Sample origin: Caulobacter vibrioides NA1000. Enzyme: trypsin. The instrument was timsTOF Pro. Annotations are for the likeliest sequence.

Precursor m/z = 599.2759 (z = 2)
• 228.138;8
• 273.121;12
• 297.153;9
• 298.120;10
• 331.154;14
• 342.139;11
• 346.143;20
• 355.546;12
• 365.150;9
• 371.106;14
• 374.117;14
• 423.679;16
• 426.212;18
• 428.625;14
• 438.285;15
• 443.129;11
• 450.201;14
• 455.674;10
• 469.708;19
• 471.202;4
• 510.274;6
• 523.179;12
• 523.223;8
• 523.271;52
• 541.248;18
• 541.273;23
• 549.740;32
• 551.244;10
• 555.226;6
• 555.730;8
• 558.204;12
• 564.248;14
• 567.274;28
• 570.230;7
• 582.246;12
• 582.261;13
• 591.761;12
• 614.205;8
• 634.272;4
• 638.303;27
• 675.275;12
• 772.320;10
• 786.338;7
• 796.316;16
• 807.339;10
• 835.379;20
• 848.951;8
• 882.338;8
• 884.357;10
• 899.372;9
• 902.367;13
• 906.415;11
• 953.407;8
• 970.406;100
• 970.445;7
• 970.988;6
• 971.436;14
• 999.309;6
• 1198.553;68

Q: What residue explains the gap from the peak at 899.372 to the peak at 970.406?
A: The spacing comes out at 71.034. That corresponds to alanine (A), residue mass 71.037.

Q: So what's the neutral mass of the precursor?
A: The calculation (m/z − 1.00728) × 2 returns 1196.537 Da.

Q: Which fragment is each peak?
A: y3 +NHR (426.212), y4 +P (523.271), y5 +D (638.303), y7 +NM[Oxidation] (899.372), y7^2 (450.201), y8 +A (970.406), y9^2 +Q (549.740), b2 +VQ (228.138), b6 (675.275), b7 +P (772.320), y7-CH4SO (835.379), y7-NH3 (882.338), y8-CH4SO (906.415), y8-NH3 (953.407), parent-CH4SO^2 (567.274)

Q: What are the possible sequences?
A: VQANM[Oxidation]DPNHR, probability 99%

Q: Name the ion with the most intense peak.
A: What appears at m/z 970.406 is y8, namely the last 8 residues (ANMDPNHR), charge 1+.

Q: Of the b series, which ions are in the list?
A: b2, b6 and b7.